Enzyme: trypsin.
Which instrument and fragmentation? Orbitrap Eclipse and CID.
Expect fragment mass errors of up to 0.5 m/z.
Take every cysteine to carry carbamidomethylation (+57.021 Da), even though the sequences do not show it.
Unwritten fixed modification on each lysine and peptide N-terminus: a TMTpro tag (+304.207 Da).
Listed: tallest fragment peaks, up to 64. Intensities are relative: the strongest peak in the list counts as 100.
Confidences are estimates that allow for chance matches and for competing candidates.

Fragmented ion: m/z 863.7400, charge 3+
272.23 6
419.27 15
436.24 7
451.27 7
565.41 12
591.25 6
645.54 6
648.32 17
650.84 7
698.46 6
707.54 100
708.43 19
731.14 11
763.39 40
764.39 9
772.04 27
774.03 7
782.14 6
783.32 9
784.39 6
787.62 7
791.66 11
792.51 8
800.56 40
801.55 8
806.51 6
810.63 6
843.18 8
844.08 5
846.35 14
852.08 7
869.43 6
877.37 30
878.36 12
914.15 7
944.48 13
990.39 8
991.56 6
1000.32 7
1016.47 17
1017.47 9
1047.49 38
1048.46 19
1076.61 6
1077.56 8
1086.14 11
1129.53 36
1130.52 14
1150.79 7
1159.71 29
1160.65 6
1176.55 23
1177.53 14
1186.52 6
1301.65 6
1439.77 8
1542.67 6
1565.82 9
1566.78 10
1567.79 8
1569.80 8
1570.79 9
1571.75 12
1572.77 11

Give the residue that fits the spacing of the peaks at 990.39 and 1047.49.
The gap equals 57.10 and corresponds to glycine (G), which has a residue mass of 57.02.

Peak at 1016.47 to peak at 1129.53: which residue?
It works out to 113.06, which fits leucine or isoleucine (L/I) (residue mass 113.08).

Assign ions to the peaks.
- 272.23: y2 +PR
- 419.27: y3 +F
- 591.25: y5 +GD
- 648.32: y6 +G
- 763.39: y7 +D
- 877.37: y8 +N
- 990.39: y9 +L
- 1047.49: y10 +G
- 1176.55: y11 +E
- 645.54: y12²⁺ +L
- 731.14: y14²⁺ +GN
- 787.62: y15²⁺ +I
- 1077.56: y20²⁺
- 436.24: b1 +M
- 869.43: b5
- 1016.47: b6 +F
- 1129.53: b7 +I
- 565.41: b7²⁺
- 1186.52: b8 +G
- 650.84: b9²⁺ +N
- 707.54: b10²⁺ +L
- 1542.67: b11 +E
- 772.04: b11²⁺
- 800.56: b12²⁺ +G
- 914.15: b14²⁺ +LN
- 1086.14: b18²⁺
- 1159.71: b19²⁺ +F
- 852.08: y16-H2O²⁺
- 698.46: b10-H2O²⁺
- 791.66: b12-H2O²⁺
- 1571.75: a12
- 764.39: y7+i
- 878.36: y8+i
- 991.56: y9+i
- 1017.47: b6+i
- 1048.46: y10+i
- 1130.52: b7+i
- 1177.53: y11+i

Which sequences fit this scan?
MTCGDFIGNLEGLNDGGDFPR (99%)

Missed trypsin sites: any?
None present.

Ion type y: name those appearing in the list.
y2, y3, y5, y6, y7, y8, y9, y10, y11, y12, y14, y15 and y20.

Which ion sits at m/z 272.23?
Peak at m/z 272.23, assigned y2: the last 2 residues (PR), charge 1+.